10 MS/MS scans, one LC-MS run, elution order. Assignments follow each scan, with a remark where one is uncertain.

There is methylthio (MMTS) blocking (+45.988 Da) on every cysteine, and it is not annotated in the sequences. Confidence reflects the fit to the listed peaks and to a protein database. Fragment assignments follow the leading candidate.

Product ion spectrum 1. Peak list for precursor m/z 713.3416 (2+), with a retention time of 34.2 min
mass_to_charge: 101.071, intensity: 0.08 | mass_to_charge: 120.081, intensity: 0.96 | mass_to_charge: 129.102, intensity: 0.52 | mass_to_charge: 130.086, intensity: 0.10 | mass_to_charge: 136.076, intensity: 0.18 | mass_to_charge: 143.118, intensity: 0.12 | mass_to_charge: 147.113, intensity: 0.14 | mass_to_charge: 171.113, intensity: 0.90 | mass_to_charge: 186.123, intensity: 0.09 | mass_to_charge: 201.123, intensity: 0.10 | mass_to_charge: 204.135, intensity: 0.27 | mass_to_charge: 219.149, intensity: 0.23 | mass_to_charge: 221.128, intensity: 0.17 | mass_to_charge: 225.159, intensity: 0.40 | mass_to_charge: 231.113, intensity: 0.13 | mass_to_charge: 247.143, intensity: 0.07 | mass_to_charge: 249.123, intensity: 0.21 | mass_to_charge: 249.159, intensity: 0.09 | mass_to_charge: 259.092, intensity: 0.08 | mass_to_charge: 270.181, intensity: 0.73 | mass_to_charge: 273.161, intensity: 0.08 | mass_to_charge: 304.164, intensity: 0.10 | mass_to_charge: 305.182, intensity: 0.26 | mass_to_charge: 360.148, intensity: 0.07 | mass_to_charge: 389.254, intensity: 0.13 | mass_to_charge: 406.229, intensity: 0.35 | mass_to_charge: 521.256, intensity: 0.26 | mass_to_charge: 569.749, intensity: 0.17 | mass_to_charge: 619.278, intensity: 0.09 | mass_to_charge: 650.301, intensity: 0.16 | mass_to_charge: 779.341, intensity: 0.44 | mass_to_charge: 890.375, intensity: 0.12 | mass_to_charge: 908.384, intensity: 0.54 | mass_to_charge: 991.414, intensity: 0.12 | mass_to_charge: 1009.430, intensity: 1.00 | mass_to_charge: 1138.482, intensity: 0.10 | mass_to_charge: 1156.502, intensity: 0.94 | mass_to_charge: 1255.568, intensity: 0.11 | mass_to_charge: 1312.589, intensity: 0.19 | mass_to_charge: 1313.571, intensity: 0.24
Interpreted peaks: 120.081 = immonium F | 129.102 = y1-H2O+ | 130.086 = y1-NH3+ | 143.118 = a2+ | 147.113 = y1+ | 171.113 = b2+ | 186.123 = y2-H2O+ | 204.135 = y2+ | 219.149 = int(VF-CO) | 221.128 = int(FT-CO) | 231.113 = int(FT-H2O) | 247.143 = int(VF) | 249.123 = int(FT) | 259.092 = int(EE) | 270.181 = b3+ | 304.164 = int(GVF) | 305.182 = y3+ | 406.229 = y4+ | 521.256 = y5+ | 569.749 = y10-H2O++ | 619.278 = y11-H2O++ | 650.301 = y6+ | 779.341 = y7+ | 890.375 = y8-H2O+ | 908.384 = y8+ | 991.414 = y9-H2O+ | 1009.430 = y9+ | 1138.482 = y10-H2O+ | 1156.502 = y10+ | 1255.568 = y11+ | 1312.589 = y12+
Peptide call: IGVFTEEEDTTGK
Assignment confidence: 99%

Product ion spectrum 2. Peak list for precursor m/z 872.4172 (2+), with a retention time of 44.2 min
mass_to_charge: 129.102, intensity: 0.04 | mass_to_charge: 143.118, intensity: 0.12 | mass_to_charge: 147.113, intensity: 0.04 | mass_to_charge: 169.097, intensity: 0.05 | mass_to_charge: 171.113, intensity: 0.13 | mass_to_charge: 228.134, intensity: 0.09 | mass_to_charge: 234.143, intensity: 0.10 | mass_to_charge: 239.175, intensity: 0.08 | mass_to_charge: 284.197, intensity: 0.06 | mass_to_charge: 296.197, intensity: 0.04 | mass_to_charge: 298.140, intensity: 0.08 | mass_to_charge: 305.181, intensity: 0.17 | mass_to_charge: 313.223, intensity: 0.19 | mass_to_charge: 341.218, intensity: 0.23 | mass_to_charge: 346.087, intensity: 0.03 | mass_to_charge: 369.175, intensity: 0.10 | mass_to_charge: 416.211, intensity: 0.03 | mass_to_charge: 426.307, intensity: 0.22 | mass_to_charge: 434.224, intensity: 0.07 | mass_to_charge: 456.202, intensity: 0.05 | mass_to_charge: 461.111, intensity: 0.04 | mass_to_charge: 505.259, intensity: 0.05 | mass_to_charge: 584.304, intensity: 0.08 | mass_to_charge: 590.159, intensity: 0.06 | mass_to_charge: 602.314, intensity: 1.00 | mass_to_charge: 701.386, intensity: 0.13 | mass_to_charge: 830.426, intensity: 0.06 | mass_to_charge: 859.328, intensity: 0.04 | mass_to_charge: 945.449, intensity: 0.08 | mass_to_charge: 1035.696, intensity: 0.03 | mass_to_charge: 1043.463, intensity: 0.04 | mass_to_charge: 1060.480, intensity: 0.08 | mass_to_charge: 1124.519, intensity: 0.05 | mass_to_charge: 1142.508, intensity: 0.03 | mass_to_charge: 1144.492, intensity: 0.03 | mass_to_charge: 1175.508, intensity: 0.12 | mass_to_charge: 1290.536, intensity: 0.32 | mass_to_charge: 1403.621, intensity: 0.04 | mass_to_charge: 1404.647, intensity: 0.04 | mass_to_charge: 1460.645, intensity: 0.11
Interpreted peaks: 129.102 = y1-H2O+ | 143.118 = a2+ | 147.113 = y1+ | 169.097 = int(PA) | 171.113 = b2+ | 228.134 = int(GLG) | 234.143 = y2+ | 284.197 = b3+ | 298.140 = int(PAE) | 305.181 = y3+ | 313.223 = a4+ | 341.218 = b4+ | 346.087 = int(DDD) | 369.175 = int(PAEA) | 416.211 = y4-H2O+ | 434.224 = y4+ | 461.111 = int(DDDD) | 505.259 = y5+ | 584.304 = y6-H2O+ | 602.314 = y6+ | 701.386 = y7+ | 830.426 = y8+ | 945.449 = y9+ | 1043.463 = b10+ | 1060.480 = y10+ | 1124.519 = b11-H2O+ | 1142.508 = b11+ | 1175.508 = y11+ | 1290.536 = y12+ | 1403.621 = y13+ | 1460.645 = y14+
Peptide call: LGLGIDDDDEVPAEASK
Assignment confidence: 99%

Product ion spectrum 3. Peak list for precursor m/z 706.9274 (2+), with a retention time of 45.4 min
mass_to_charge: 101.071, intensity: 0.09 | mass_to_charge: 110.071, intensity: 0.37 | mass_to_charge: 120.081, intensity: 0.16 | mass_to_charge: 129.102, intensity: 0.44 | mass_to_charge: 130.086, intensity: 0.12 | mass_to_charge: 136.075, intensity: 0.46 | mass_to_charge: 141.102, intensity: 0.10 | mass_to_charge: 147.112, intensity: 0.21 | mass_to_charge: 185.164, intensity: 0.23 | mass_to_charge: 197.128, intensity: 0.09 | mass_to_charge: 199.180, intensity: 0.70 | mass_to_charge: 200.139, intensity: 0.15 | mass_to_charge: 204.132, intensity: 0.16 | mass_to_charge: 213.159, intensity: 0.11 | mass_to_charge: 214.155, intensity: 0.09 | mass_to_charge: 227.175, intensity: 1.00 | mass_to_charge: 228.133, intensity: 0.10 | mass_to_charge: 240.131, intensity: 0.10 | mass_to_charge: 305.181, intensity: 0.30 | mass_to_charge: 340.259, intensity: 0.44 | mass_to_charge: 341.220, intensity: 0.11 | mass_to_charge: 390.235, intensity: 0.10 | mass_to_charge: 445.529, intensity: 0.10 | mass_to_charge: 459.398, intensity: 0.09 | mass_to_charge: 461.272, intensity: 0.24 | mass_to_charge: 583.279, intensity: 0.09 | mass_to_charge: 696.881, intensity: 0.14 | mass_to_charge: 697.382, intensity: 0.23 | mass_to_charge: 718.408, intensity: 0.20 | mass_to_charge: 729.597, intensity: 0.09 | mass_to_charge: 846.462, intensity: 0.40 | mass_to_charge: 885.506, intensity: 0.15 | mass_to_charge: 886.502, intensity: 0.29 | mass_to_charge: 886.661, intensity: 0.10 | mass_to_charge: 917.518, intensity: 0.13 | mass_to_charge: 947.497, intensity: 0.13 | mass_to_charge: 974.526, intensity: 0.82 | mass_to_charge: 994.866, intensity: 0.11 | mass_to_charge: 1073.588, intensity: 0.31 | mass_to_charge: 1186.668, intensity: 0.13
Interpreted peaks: 129.102 = y1-H2O+ | 130.086 = y1-NH3+ | 147.112 = y1+ | 185.164 = int(IV-CO) | 199.180 = a2+ | 213.159 = int(IV) | 227.175 = b2+ | 228.133 = int(VGA) | 340.259 = b3+ | 341.220 = int(IVGA) | 390.235 = y4+ | 461.272 = y5+ | 718.408 = y8+ | 846.462 = y10+ | 974.526 = y12+ | 1073.588 = y13+ | 1186.668 = y14+
Peptide call: LIIVGAGASGIAAATK
Assignment confidence: 99%

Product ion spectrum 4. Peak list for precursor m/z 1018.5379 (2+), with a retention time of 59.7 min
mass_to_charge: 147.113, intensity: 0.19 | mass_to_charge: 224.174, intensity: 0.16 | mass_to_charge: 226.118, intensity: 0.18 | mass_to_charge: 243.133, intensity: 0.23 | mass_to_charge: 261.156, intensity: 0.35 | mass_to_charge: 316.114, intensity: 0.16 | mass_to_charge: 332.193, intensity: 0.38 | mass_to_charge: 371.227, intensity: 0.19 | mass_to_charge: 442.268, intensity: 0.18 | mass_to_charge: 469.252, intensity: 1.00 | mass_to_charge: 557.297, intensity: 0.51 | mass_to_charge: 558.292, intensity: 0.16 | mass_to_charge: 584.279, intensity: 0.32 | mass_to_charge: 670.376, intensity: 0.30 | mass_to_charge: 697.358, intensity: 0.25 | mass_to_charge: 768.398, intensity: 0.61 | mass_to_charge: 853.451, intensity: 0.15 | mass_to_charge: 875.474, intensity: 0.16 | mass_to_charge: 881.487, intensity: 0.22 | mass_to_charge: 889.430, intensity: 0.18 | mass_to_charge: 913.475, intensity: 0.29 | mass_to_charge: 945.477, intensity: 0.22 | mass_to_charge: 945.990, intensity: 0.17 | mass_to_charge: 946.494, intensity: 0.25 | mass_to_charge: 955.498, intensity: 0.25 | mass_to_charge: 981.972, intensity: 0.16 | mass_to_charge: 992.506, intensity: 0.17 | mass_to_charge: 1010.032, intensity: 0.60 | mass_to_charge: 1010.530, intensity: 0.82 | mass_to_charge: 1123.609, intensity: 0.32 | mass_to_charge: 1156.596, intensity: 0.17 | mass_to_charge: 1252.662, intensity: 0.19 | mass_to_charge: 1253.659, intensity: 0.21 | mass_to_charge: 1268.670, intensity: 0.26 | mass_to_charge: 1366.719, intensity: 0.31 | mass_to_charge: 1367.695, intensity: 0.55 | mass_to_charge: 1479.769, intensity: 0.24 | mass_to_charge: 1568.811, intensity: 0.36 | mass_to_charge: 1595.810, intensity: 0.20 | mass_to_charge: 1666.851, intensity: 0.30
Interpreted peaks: 147.113 = y1+ | 557.297 = b5+ | 913.475 = b8+ | 945.477 = b17++ | 945.990 = y17-NH3++ | 946.494 = y17-NH3++ isotope | 992.506 = b9-H2O+ | 1010.032 = precursor-NH3++ | 1010.530 = b9+ | 1123.609 = b10+ | 1252.662 = y11+ | 1253.659 = y11+ isotope | 1366.719 = b12+ | 1479.769 = y13+
Peptide call: KVEAENIEPLRSIGHESK
Assignment confidence: 85%
Could also be: KVEAEINEPLRSIGHESK (5%)

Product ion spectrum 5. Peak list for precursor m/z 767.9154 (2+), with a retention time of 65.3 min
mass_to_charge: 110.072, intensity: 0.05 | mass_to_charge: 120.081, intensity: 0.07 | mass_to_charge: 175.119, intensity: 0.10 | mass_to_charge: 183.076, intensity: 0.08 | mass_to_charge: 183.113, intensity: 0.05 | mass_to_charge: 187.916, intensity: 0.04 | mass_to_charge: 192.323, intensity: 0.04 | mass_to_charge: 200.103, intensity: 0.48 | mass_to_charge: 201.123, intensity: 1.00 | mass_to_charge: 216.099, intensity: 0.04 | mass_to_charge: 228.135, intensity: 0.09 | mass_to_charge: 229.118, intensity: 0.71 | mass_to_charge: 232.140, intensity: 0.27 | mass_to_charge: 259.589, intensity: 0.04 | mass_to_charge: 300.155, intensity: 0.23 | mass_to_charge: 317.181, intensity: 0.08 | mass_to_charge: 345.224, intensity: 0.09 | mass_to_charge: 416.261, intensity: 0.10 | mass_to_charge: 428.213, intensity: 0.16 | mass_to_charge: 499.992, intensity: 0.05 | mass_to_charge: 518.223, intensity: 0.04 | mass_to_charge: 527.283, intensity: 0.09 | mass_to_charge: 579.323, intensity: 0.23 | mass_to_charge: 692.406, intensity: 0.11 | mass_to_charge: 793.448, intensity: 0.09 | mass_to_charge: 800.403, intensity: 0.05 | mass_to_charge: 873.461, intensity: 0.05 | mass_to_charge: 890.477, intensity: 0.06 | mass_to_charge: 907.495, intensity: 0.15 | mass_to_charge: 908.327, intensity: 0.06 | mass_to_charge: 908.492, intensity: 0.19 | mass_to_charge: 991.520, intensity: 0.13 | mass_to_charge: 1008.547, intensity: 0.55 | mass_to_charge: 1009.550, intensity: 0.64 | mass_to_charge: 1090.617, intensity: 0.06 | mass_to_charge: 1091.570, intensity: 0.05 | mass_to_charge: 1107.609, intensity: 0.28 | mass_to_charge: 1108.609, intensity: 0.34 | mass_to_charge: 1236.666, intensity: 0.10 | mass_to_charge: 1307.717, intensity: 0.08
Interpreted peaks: 175.119 = y1+ | 200.103 = int(AQ) | 201.123 = a2+ | 216.099 = int(TN) | 228.135 = int(QV) | 229.118 = b2+ | 232.140 = y2+ | 300.155 = b3+ | 345.224 = y3+ | 416.261 = y4+ | 428.213 = b4+ | 527.283 = b5+ | 579.323 = y5+ | 692.406 = y6+ | 793.448 = y7+ | 890.477 = y8-NH3+ | 907.495 = y8+ | 991.520 = y9-NH3+ | 1008.547 = y9+ | 1009.550 = y9+ isotope | 1107.609 = y10+ | 1108.609 = y10+ isotope
Peptide call: DIAQVTNTIYALGR
Assignment confidence: 99%

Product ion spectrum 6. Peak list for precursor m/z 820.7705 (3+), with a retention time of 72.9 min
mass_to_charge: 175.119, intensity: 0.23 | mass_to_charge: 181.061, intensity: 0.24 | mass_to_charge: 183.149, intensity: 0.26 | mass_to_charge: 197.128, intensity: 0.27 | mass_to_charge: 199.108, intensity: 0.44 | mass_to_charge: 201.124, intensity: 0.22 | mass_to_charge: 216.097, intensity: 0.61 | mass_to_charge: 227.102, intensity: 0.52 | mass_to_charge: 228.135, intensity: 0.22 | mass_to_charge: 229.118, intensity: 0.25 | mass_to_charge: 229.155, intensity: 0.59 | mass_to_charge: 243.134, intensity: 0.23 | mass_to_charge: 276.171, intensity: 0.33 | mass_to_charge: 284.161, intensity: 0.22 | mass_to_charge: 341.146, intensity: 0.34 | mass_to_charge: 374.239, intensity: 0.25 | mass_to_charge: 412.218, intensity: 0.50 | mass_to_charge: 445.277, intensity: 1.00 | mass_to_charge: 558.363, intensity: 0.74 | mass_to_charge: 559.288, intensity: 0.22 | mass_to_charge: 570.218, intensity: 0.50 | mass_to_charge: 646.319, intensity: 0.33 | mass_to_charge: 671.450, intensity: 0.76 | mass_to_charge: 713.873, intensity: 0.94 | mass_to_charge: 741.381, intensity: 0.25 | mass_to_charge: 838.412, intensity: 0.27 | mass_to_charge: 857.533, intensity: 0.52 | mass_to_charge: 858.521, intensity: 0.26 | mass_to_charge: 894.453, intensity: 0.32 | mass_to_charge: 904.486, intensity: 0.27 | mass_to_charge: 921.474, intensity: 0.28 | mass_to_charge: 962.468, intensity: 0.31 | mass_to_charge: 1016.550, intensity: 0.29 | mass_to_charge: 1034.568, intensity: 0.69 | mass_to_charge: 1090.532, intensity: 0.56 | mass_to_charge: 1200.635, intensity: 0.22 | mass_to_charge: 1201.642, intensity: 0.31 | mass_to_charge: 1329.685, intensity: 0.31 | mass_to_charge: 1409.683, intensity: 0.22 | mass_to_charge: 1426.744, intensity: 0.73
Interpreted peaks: 199.108 = int(PE-CO) | 201.124 = int(SI) | 227.102 = int(PE) | 228.135 = int(VQ) | 276.171 = b2+ | 284.161 = int(PSV) | 341.146 = int(PEN) | 374.239 = y3+ | 412.218 = int(PSVQ) | 445.277 = y4+ | 558.363 = y5+ | 559.288 = int(PSVQF) | 570.218 = int(PENND) | 646.319 = int(PSVQFS) | 671.450 = y6+ | 713.873 = y12++ | 857.533 = y7+ | 921.474 = b8+ | 1016.550 = b9-H2O+ | 1034.568 = b9+ | 1200.635 = y10+ | 1201.642 = y10+ isotope | 1329.685 = y11+ | 1409.683 = y12-NH3+ | 1426.744 = y12+
Peptide call: FKPSVQFSIPENNDWLIANLK
Assignment confidence: 99%

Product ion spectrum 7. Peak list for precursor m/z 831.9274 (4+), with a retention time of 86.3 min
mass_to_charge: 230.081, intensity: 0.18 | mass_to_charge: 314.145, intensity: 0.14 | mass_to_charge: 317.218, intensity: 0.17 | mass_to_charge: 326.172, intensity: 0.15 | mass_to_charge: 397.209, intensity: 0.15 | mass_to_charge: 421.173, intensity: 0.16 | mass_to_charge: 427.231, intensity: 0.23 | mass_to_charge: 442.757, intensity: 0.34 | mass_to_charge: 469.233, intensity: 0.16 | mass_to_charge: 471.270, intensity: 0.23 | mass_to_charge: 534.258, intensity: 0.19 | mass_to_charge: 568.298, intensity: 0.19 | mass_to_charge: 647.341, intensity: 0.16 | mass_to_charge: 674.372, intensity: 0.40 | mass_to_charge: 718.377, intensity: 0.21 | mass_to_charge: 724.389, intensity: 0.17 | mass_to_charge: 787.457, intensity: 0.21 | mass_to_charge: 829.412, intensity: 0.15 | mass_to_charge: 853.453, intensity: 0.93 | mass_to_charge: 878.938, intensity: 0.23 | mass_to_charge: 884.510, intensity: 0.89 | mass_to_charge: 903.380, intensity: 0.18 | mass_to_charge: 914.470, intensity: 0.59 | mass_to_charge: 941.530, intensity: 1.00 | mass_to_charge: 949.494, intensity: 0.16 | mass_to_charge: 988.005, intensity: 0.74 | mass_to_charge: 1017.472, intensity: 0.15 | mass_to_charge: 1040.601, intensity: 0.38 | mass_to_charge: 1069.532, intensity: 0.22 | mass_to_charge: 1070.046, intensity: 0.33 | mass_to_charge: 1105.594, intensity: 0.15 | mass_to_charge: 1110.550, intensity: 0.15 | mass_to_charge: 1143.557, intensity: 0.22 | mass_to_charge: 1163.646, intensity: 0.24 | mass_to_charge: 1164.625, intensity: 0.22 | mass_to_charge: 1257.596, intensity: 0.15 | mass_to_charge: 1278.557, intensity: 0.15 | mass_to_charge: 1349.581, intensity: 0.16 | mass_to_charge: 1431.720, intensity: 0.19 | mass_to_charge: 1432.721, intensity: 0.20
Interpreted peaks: 317.218 = y3+ | 326.172 = int(PEV) | 397.209 = int(PEVA) | 421.173 = b4+ | 442.757 = y8++ | 469.233 = int(PIEE) | 471.270 = y9++ | 534.258 = b5+ | 568.298 = int(PIEEV) | 647.341 = b6+ | 674.372 = y6+ | 718.377 = b7+ | 787.457 = y7+ | 829.412 = b15++ | 884.510 = y8+ | 914.470 = b17++ | 941.530 = y9+ | 988.005 = b18++ | 1040.601 = y10+ | 1069.532 = b19++ | 1431.720 = b13+ | 1432.721 = b13+ isotope
Peptide call: GFSEILAGKYDHLPEVAFYM(+15.99)VGPIEEVVAK
Assignment confidence: 99%

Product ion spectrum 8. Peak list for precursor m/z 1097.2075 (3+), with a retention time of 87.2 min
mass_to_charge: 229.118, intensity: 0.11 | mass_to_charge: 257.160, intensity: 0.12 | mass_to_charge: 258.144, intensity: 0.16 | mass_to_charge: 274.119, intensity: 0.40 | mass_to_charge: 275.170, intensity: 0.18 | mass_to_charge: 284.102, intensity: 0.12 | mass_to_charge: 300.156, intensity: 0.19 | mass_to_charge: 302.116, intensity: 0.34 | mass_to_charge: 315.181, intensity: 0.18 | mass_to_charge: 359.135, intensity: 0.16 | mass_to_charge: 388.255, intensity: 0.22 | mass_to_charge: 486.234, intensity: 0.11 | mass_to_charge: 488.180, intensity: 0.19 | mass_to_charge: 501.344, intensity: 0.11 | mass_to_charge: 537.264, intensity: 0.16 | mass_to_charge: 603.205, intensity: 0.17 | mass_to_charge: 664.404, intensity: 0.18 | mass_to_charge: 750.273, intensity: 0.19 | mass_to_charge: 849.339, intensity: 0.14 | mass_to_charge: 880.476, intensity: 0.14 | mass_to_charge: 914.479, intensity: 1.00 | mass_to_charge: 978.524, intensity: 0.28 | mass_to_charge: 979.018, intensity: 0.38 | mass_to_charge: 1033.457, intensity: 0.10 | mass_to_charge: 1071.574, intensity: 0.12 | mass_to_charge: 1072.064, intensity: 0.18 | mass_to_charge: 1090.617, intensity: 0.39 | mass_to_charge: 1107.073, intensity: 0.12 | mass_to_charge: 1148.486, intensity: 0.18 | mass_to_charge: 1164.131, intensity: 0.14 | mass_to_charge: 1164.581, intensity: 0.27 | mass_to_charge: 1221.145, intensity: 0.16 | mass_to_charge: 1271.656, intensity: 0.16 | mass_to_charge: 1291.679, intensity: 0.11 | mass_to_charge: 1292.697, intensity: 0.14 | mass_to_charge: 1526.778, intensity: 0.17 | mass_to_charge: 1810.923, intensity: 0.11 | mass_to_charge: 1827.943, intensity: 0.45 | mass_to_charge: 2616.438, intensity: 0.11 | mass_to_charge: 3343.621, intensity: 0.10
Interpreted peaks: 229.118 = int(DL) | 257.160 = y2-H2O+ | 258.144 = y2-NH3+ | 274.119 = a2+ | 275.170 = y2+ | 284.102 = b2-H2O+ | 300.156 = int(DLA) | 302.116 = b2+ | 315.181 = int(WK) | 359.135 = b3+ | 388.255 = y3+ | 486.234 = int(DLAW) | 488.180 = b4+ | 501.344 = y4+ | 537.264 = int(PPLND) | 603.205 = b5+ | 664.404 = y5+ | 750.273 = b6+ | 849.339 = b7+ | 880.476 = y7+ | 914.479 = y17++ | 978.524 = y18++ | 979.018 = y18++ isotope | 1071.574 = y19++ | 1090.617 = y9+ | 1107.073 = y20++ | 1148.486 = b10+ | 1221.145 = y22++ | 1291.679 = y12+ | 1810.923 = y17-NH3+ | 1827.943 = y17+
Peptide call: DWGEDFVDLAWKPPLNDGGSPITDYIIQK
Assignment confidence: 99%

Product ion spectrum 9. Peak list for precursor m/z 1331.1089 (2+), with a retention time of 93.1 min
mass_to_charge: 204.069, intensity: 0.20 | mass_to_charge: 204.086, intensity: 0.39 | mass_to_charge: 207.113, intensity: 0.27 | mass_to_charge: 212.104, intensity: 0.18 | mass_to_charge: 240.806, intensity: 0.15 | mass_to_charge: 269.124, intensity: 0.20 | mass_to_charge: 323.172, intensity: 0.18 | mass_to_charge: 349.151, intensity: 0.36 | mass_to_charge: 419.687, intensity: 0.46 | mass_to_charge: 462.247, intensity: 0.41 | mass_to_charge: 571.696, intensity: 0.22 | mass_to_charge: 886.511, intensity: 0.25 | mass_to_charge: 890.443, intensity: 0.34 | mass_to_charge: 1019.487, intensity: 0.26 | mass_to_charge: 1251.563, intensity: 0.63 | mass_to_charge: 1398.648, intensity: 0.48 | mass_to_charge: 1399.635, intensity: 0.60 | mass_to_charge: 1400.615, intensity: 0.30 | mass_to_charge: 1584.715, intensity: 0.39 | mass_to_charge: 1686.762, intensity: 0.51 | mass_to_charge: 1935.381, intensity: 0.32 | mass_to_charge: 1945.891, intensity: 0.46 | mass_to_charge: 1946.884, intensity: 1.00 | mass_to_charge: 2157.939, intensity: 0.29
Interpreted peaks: 207.113 = a2+ | 212.104 = int(PN) | 269.124 = int(GPN) | 349.151 = b3+ | 462.247 = y3+ | 890.443 = y7+ | 1019.487 = y8+ | 1251.563 = y10+ | 1398.648 = y11+ | 1584.715 = y12+ | 1945.891 = y15+ | 1946.884 = y15+ isotope
Peptide call: SFNVGPNPYTWFTMEALEDTWR
Assignment confidence: 90%

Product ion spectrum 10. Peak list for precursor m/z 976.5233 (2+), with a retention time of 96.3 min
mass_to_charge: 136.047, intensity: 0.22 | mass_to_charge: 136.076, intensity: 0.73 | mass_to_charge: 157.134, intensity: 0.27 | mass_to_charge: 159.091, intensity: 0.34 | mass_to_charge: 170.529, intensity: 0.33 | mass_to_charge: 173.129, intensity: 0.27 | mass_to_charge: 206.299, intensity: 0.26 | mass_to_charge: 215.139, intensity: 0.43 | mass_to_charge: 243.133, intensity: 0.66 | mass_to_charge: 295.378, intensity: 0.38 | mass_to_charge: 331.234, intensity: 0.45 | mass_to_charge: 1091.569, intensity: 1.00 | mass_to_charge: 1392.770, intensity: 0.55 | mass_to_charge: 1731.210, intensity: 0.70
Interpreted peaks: 215.139 = a2+ | 243.133 = b2+ | 331.234 = y3+ | 1091.569 = y10+
Peptide call: LEFGLTSIGEGQFELALK
Assignment confidence: 60%
Could also be: something unlisted (40%)

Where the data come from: Sample organism: Diaphorina citri. Protease for the digest: trypsin. Analysis was carried out on Q Exactive.